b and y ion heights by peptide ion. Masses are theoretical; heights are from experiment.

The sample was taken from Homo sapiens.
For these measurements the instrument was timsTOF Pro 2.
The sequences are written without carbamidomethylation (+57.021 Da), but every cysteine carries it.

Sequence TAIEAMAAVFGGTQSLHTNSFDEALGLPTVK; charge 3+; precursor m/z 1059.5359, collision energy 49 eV
286.176 74 b3
415.219 88 b4
444.282 92 y4
486.256 79 b5
557.366 35 y5
614.387 29 y6
617.296 44 b6
688.333 52 b7
727.471 45 y7
759.371 34 b8
798.508 39 y8
843.419 29 b17^2+
858.439 29 b9
914.976 39 y17^2+
927.551 42 y9
950.965 14 b19^2+
979.005 49 y18^2+
1005.507 31 b10
1029.529 15 y19^2+
1058.039 56 y20^2+
1062.529 41 b11
1068.015 6 b21^2+
1086.550 100 y21^2+
1119.550 31 b12
1125.528 31 b22^2+
1160.084 57 y22^2+
1209.619 42 y23^2+
1245.137 65 y24^2+
1280.656 74 y25^2+
1282.110 46 b25^2+
1346.176 29 y26^2+
1348.657 64 b14
1381.695 59 y27^2+
1446.216 29 y28^2+
1491.769 34 y14
1628.828 6 y15

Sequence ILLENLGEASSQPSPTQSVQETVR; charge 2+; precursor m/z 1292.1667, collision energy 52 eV
274.187 100 y2
583.345 47 b5
632.336 81 y5
696.429 55 b6
731.405 92 y6
753.451 45 b7
818.437 53 y7
882.493 28 b8
946.495 31 y8
953.530 76 b9
1040.562 34 b10
1144.596 92 y10
1255.653 62 b12
1328.680 49 y12
1439.738 18 b14
1456.739 22 y13
1637.838 31 b16

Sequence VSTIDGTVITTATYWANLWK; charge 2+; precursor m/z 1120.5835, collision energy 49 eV
401.239 43 b4
516.266 100 b5
560.319 81 y4
631.356 24 y5
674.336 43 b7
773.404 45 b8
817.436 59 y6
886.488 22 b9
1081.547 38 y8
1253.631 32 y10
1354.679 20 y11
1467.763 31 y12

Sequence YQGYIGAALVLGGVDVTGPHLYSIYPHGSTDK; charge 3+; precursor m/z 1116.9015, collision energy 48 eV
349.151 52 b3
512.214 65 b4
625.298 51 b5
682.320 52 b6
741.353 42 y7
753.357 50 b7
759.373 27 y13^2+
807.899 8 y14^2+
824.394 57 b8
904.416 96 y8
936.468 95 y17^2+
937.478 76 b9
993.981 86 y18^2+
1036.546 69 b10
1043.516 18 y19^2+
1100.537 57 y21^2+
1149.630 26 b11
1157.079 100 y22^2+
1206.613 70 y23^2+
1206.652 37 b12
1263.155 63 y24^2+
1263.673 67 b13
1267.595 59 y11
1298.674 98 y25^2+
1334.193 69 y26^2+
1362.703 74 y27^2+
1419.245 73 y28^2+

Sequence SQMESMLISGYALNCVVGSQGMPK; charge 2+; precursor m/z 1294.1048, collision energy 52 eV
244.166 28 y2
375.206 38 y3
432.228 73 y4
476.181 28 b4
560.286 36 y5
563.213 34 b5
647.318 36 y6
694.253 64 b6
704.340 100 y7
803.408 50 y8
807.338 95 b7
902.476 5 y9
920.422 80 b8
1007.454 35 b9
1062.507 25 y10
1064.475 41 b10
1176.550 21 y11
1227.538 53 b11
1289.634 6 y12
1298.576 52 b12
1360.671 77 y13
1411.660 42 b13
1523.734 20 y14
1525.703 16 b14

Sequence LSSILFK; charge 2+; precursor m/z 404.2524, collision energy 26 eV
288.155 98 b3
294.181 100 y2
401.239 26 b4
407.265 90 y3
520.349 47 y4
607.381 83 y5
694.413 17 y6

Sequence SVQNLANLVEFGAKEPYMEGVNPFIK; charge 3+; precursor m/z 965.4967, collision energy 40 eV
429.209 23 b4
542.293 60 b5
647.829 98 y11^2+
774.451 61 y7
800.920 85 b15^2+
811.916 81 y14^2+
840.427 100 y15^2+
840.457 84 b8
903.493 39 y8
939.526 55 b9
996.498 41 b18^2+
1034.534 68 y9
1084.558 51 y19^2+
1177.099 61 y21^2+
1196.086 52 b22^2+
1290.662 55 y23^2+
1354.691 74 y24^2+
1423.693 57 y12

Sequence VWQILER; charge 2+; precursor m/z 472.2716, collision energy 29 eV
286.155 45 b2
304.162 43 y2
414.214 25 b3
527.298 39 b4
530.330 55 y4
640.382 100 b5
658.388 54 y5
844.468 41 y6

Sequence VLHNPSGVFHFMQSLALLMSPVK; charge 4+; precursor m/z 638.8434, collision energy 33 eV
343.234 78 y3
350.219 96 b3
561.307 78 y5
618.320 74 b11^2+
674.391 81 y6
705.368 74 b7
747.869 100 b13^2+
787.475 55 y7
858.512 39 y8
883.446 20 b16^2+

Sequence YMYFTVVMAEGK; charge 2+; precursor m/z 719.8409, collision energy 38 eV
204.134 25 y2
295.111 100 b2
333.177 51 y3
404.214 20 y4
458.174 22 b3
535.254 36 y5
605.243 36 b4
634.323 35 y6
733.391 71 y7
834.439 41 y8
904.427 24 b7
981.507 86 y9
1144.571 70 y10
1275.611 24 y11

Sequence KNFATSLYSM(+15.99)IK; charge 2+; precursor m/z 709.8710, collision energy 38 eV
390.214 77 b3
407.232 48 y3
461.251 100 b4
494.264 57 y4
562.298 81 b5
649.330 33 b6
657.328 83 y5
770.412 31 y6
857.444 74 y7
925.478 39 b8
958.491 60 y8
1012.510 8 b9
1029.529 58 y9
1159.545 30 b10
1176.597 37 y10
1290.640 39 y11

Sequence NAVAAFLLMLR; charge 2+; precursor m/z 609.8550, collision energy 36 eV
285.156 100 b3
427.230 55 b5
532.328 43 y4
574.298 43 b6
645.412 52 y5
792.480 95 y6
863.517 54 y7
934.554 89 y8
1033.623 57 y9
1104.660 19 y10

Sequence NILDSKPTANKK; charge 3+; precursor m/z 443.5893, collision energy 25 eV
341.218 44 b3
437.261 53 y8^2+
460.288 54 y4
494.775 74 y9^2+
551.317 100 y10^2+
561.336 40 y5
607.859 68 y11^2+
658.388 48 y6
873.515 46 y8
988.542 29 y9

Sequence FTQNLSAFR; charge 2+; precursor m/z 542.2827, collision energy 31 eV
393.224 64 y3
480.257 84 y4
491.225 52 b4
593.341 59 y5
604.309 34 b5
691.341 60 b6
707.383 100 y6
835.442 60 y7
936.490 45 y8